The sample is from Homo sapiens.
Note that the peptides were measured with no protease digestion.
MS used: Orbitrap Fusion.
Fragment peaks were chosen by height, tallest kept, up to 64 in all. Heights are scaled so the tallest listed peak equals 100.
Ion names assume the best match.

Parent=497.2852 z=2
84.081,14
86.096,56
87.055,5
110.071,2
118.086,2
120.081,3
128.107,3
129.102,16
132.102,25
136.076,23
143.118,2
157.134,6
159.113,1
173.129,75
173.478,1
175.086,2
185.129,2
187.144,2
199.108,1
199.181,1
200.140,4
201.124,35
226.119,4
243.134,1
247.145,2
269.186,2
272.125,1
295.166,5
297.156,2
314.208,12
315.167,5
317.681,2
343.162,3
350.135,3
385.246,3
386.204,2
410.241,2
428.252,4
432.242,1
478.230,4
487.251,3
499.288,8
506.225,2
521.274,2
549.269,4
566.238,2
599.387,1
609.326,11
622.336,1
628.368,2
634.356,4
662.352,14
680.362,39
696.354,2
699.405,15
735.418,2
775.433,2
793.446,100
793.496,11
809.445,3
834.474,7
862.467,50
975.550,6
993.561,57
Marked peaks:
| m/z | ion |
|---|---|
| 132.10 | y1 +L |
| 295.17 | y2 +Y |
| 609.33 | y5 +KDA |
| 680.36 | y6 +A |
| 793.45 | y7 +L |
| 201.12 | b2 +SL |
| 314.21 | b3 +L |
| 385.25 | b4 +A |
| 628.37 | b6 +KD |
| 699.41 | b7 +A |
| 862.47 | b8 +Y |
| 662.35 | y6-18 |
| 775.43 | y7-18 |
| 173.13 | a2 |
| 834.47 | a8 |
| 993.56 | p |
| 157.13 | internal LA-28 |
| 185.13 | internal LA |
| 200.14 | internal AK |
| 315.17 | internal AKD |
| 350.14 | internal DAY |
| 386.20 | internal AKDA |
| 428.25 | internal LAKD |
| 478.23 | internal KDAY |
| 84.08 | Imm-K-17 |
| 86.10 | Imm-L/I |
| 136.08 | Imm-Y |
Assignment: SLLAKDAYL
Estimated confidence: almost certain
PTMs: none
Calculated monoisotopic mass: 992.5542 Da
Error: +1.6 ppm
Matched intensity: 84%
Bond coverage: 6 of 8
Source protein: Surfeit locus protein 6 (SURF6, O75683)
Taxon: Homo sapiens
Order taken from the database: S1-L2, K5-D6